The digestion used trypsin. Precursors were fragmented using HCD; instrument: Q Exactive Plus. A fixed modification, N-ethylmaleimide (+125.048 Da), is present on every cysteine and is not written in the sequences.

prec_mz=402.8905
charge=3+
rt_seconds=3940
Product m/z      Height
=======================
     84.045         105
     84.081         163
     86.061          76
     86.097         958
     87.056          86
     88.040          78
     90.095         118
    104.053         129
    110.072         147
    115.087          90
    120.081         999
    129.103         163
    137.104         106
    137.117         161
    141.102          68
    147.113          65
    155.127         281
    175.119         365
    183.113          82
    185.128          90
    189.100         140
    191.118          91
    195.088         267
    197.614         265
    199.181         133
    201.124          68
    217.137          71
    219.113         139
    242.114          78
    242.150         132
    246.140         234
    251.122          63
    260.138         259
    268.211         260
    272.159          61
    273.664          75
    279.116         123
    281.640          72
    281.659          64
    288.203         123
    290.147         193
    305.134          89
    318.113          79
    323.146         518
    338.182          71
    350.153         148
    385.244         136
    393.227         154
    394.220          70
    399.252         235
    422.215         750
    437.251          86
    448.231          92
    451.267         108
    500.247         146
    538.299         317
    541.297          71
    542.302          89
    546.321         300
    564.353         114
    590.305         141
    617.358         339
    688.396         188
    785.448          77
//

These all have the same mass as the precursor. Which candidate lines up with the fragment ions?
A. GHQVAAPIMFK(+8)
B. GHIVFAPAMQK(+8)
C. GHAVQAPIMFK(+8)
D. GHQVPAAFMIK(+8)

D
Tally of matched b and y ions: 8 for A, 2 for B, 4 for C and 14 for D.

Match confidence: high, 99%
Labelled peaks:
y(1)	155.127
y(2)	268.211
y(3)	399.252
y(4)	546.321
y(4) 2+	273.664
y(5)	617.358
y(6)	688.396
y(7)	785.448
y(7) 2+	393.227
b(2)	195.088
b(3)	323.146
b(4)	422.215
b(5) 2+	260.138
b(6)	590.305
y(1)-H2O	137.117
b(3)-H2O	305.134
a(4)	394.220
AF-CO internal	191.118
AF internal	219.113
FM-CO internal	251.122
FM internal	279.116
AFM internal	350.153
imm(Q-NH3)	84.045
imm(L/I)	86.097
imm(M)	104.053
imm(H)	110.072
imm(F)	120.081